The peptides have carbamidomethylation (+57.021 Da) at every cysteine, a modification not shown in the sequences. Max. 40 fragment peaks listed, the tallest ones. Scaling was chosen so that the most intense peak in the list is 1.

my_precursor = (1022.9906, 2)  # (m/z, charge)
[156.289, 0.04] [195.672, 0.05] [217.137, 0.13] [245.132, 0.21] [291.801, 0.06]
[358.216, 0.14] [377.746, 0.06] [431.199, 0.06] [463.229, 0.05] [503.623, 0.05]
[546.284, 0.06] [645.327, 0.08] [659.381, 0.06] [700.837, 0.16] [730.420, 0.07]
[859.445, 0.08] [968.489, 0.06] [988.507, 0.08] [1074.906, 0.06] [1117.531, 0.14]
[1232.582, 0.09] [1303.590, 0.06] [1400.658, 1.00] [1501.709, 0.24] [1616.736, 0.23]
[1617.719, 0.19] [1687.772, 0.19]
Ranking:
- MILADTPADEEQ[+0.9840]ALEELR (98%)
Elemental formula: C86H141N21O34S; Backbone bonds with an ion: 13 of 17; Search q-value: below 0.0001; Protein: Pyruvate, phosphate dikinase (ppdK, A0A0D8FS54); Location: 578-595
Marked peaks:
  217.137 a(2)
  245.132 b(2)
  358.216 b(3)
  546.284 y(4)
  645.327 b(6)
  659.381 y(5)
  700.837 y(12)++
  730.420 y(6)
  859.445 y(7)
  988.507 y(8)
  1117.531 y(9)
  1232.582 y(10)
  1303.590 y(11)
  1400.658 y(12)
  1501.709 y(13)
  1616.736 y(14)
  1687.772 y(15)

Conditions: The sample derives from Ferrimicrobium acidiphilum DSM 19497. Recorded for this sample: strain: DSM 19497; material: cells. Protease: trypsin. Acquisition: HCD on Orbitrap Fusion.